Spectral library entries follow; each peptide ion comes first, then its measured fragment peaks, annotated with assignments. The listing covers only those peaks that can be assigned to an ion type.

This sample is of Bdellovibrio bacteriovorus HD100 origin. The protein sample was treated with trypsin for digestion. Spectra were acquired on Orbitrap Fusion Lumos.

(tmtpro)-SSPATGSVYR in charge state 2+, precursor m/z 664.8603
305.215 = 18 intact tag;
321.155 = 62 y2-NH3+;
327.166 = 9 PATG internal;
338.183 = 15 y2+;
364.252 = 12 a1+;
392.246 = 56 b1+;
414.198 = 13 PATGS internal;
437.251 = 10 y3+;
451.283 = 16 a2+;
461.268 = 15 b2-H2O+;
479.278 = 60 b2+;
524.284 = 10 y4+;
564.278 = 11 y5-NH3+;
581.303 = 25 y5+;
619.374 = 10 a4+;
647.368 = 56 b4+;
655.855 = 40 prec-H2O++;
682.353 = 16 y6+;
748.416 = 23 b5+;
753.389 = 8 y7+;
805.435 = 25 b6+;
833.413 = 21 y8-NH3+;
850.440 = 100 y8+;
864.474 = 13 a7+;
874.459 = 44 b7-H2O+;
892.468 = 79 b7+;
937.472 = 62 y9+;
963.540 = 10 a8+;
973.527 = 18 b8-H2O+;
991.539 = 47 b8+
Match probability: 0.99

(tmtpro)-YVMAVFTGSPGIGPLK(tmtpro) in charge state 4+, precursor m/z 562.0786
120.080 = 26 Imm-F;
155.081 = 30 PG internal;
221.128 = 4 FT-CO internal;
242.112 = 5 GSP internal;
249.123 = 5 FT internal;
268.165 = 11 PGI internal;
299.135 = 4 GSPG internal;
305.215 = 10 intact tag;
325.186 = 6 PGIG internal;
331.232 = 27 y3++;
359.743 = 10 y4++;
440.283 = 7 a1+;
451.319 = 100 y1+;
468.277 = 31 b1+;
493.321 = 25 y7++;
539.354 = 3 a2+;
564.403 = 44 y2+;
567.346 = 55 b2+;
661.455 = 32 y3+;
698.384 = 60 b3+;
718.477 = 63 y4+;
741.423 = 7 a4+;
769.422 = 88 b4+;
840.500 = 6 a5+;
868.489 = 39 b5+;
888.587 = 6 y6+;
985.639 = 3 y7+;
1015.559 = 6 b6+
Match probability: 0.99

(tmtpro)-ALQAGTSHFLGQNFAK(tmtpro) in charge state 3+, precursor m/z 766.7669
110.071 = 76 Imm-H;
225.098 = 4 SH internal;
257.139 = 6 HF-CO internal;
261.159 = 4 FL internal;
285.134 = 8 HF internal;
305.213 = 13 intact tag;
348.256 = 5 a1+;
372.166 = 6 SHF internal;
376.251 = 28 b1+;
451.320 = 65 y1+;
489.335 = 28 b2+;
522.357 = 69 y2+;
526.794 = 66 b8-H2O++;
535.799 = 100 b8++;
609.332 = 69 b9++;
617.394 = 40 b3+;
665.875 = 27 b10++;
669.425 = 42 y3+;
688.430 = 28 b4+;
694.385 = 16 b11++;
694.888 = 17 b11++ iso1;
745.453 = 22 b5+;
783.467 = 45 y4+;
815.434 = 15 b13++;
815.937 = 21 b13++ iso1;
818.503 = 7 a6+;
828.488 = 8 b6-H2O+;
846.499 = 38 b6+;
894.507 = 9 y5-NH3+;
905.539 = 8 a7+;
911.528 = 15 y5+;
915.523 = 44 b7-H2O+;
933.531 = 91 b7+;
951.526 = 11 y6-NH3+;
968.547 = 68 y6+;
1070.582 = 29 b8+;
1081.632 = 38 y7+;
1211.664 = 5 y8-NH3+;
1217.658 = 5 b9+;
1218.660 = 6 b9+ iso1;
1228.698 = 13 y8+;
1229.700 = 17 y8+ iso1
Match probability: 0.99

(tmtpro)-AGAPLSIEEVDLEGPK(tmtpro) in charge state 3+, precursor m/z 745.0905
201.123 = 9 LS internal;
229.118 = 4 EV internal;
243.133 = 11 IE internal;
259.091 = 13 EE internal;
274.689 = 5 y2++;
280.166 = 10 PLS-H2O internal;
298.175 = 3 PLS internal;
305.214 = 4 intact tag;
330.166 = 7 SIE internal;
344.146 = 4 EVD internal;
372.176 = 8 IEE internal;
376.250 = 9 b1+;
451.319 = 24 y1+;
473.184 = 6 EEVD internal;
476.315 = 7 a3+;
504.310 = 70 b3+;
522.304 = 22 y7-H2O++;
540.302 = 6 PLSIE internal;
548.371 = 68 y2+;
586.824 = 4 y8-H2O++;
605.393 = 100 y3+;
669.345 = 4 PLSIEE internal;
686.446 = 4 a5+;
714.446 = 50 b5+;
716.425 = 12 y4-H2O+;
734.438 = 32 y4+;
783.466 = 54 b6-H2O+;
801.478 = 54 b6+;
847.520 = 7 y5+;
886.568 = 3 a7+;
896.550 = 12 b7-H2O+;
914.556 = 19 b7+;
962.549 = 9 y6+;
1043.604 = 18 b8+;
1172.645 = 11 b9+;
1386.744 = 6 b11+
Match probability: 0.99

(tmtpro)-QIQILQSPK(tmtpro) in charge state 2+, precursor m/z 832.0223
305.214 = 18 intact tag;
405.277 = 17 a1+;
433.273 = 68 b1+;
451.318 = 35 y1+;
546.358 = 35 b2+;
548.372 = 100 y2+;
635.404 = 60 y3+;
674.416 = 56 b3+;
746.439 = 13 y4-NH3+;
763.465 = 16 y4+;
787.499 = 57 b4+;
823.509 = 13 prec-NH3++;
876.546 = 29 y5+;
900.581 = 42 b5+;
989.632 = 15 y6+;
1000.640 = 9 a6+;
1028.645 = 45 b6+;
1115.671 = 30 b7+;
1117.690 = 12 y7+;
1230.769 = 8 y8+
Match probability: 0.99